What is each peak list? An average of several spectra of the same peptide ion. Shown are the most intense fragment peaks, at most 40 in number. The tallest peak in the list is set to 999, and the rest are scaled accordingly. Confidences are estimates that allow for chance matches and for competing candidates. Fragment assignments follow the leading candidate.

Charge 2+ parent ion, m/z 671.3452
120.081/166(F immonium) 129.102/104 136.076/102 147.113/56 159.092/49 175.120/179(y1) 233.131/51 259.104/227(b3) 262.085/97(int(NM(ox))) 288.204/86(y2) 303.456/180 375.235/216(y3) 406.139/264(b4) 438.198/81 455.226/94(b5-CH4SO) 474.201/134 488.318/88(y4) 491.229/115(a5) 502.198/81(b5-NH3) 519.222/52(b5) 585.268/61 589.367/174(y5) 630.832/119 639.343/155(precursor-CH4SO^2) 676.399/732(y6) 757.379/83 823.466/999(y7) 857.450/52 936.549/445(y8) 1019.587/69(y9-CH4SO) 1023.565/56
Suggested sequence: SGNM(ox)LFSTISLR - confident, 99%
Modifications: oxidation on M4; Monoisotopic mass: 1340.6758 Da; Explained intensity: 79%; Order taken from the database: S1-N3

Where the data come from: The sample is from Escherichia coli. Precursors were fragmented using HCD.